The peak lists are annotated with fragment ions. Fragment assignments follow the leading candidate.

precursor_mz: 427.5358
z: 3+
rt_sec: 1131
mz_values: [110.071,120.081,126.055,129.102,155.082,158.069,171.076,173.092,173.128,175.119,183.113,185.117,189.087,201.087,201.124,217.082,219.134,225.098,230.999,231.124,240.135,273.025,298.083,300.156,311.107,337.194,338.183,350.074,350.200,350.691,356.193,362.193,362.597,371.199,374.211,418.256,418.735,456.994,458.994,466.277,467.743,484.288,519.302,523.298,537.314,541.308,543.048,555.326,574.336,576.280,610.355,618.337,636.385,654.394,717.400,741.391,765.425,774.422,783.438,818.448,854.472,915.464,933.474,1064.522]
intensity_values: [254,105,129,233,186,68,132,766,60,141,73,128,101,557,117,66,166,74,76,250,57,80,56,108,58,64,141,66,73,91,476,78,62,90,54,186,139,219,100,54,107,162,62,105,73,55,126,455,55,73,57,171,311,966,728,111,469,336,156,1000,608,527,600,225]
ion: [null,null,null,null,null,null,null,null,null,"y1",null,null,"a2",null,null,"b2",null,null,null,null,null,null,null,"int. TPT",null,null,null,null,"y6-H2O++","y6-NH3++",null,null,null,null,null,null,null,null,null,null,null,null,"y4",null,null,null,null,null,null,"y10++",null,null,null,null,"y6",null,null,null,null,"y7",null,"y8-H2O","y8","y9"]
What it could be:
* ESMDTPTSTRR	very strong
Error: +2.3 ppm | Protein: Proliferation marker protein Ki-67 (MKI67, P46013) | Taxon: Homo sapiens | Measured neutral mass: 1279.586 Da

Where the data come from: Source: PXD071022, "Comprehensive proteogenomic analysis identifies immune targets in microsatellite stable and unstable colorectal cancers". Material from Homo sapiens was analysed. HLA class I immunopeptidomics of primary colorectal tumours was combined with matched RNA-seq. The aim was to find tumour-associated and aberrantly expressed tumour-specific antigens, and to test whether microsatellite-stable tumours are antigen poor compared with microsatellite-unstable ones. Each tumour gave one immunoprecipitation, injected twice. Sample details: material: primary tumor tissue (colon); clinical group: colorectal adenocarcinoma; extract: HLA class I peptides (W6/32 immunoprecipitation). The peptides were analyzed without enzymatic digestion. The mass spectrometer was Orbitrap Ascend.